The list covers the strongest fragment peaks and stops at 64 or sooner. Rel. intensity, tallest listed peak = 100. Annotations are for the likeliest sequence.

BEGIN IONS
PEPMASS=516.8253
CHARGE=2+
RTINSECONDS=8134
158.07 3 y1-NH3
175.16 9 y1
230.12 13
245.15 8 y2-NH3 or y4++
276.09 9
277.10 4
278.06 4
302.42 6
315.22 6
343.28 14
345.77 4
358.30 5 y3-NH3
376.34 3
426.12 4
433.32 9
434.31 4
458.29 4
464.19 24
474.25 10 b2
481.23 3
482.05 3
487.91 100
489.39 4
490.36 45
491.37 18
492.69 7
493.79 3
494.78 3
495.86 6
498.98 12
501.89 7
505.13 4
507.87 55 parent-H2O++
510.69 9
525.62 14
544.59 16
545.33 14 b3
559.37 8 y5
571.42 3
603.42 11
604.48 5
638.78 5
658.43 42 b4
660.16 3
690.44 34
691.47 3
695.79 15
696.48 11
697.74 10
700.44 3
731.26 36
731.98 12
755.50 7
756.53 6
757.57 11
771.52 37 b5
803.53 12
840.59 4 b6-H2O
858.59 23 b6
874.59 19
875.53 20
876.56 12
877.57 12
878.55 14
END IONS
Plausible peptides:
1. [TMT6plex]-MLALISR: 75%
2. [TMT6plex]-LMALISR: 15%

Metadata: Origin (species): Homo sapiens. Proteolytic enzyme: trypsin. How were the spectra acquired? On Orbitrap Fusion Lumos, using CID. Fragment masses are of low resolution, good to about 0.5 m/z.